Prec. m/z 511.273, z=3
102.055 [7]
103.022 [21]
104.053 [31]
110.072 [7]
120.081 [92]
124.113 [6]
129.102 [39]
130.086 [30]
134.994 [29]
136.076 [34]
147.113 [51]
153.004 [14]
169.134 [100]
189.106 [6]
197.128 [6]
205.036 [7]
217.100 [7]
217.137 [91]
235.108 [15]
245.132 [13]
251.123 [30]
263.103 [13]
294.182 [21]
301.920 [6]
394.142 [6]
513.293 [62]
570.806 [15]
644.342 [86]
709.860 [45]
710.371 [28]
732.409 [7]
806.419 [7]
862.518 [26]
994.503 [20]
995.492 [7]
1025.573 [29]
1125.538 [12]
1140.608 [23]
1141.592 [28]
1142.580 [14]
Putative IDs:
1. IMFDYGLRELFK (very strong)
PTMs: none | Protein match: Rab GTPase-activating protein 1 (Rabgap1, A2AWA9) | Position in protein: 669-680 | Organism: Mus musculus | Order taken from the database: G6-E9
Marked peaks:
147.113 → y1
294.182 → y2
862.518 → y7
1025.573 → y8
513.293 → y8^2
1140.608 → y9
570.806 → y9^2
644.342 → y10^2
709.860 → y11^2
245.132 → b2
1125.538 → b9
129.102 → y1-H2O
130.086 → y1-NH3
217.137 → a2
235.108 → int. FD-CO
263.103 → int. FD
394.142 → int. MFD
102.055 → Imm-E
104.053 → Imm-M
120.081 → Imm-F
136.076 → Imm-Y

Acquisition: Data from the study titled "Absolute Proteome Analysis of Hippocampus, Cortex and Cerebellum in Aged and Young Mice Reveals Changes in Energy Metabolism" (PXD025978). The biological material was derived from Mus musculus. Sample details: strain: C57BL/10J; extract: SDS lysate, MED FASP LysC and trypsin digest. Digestion protease: trypsin. Fragmentation by HCD; spectra measured on Q Exactive HF.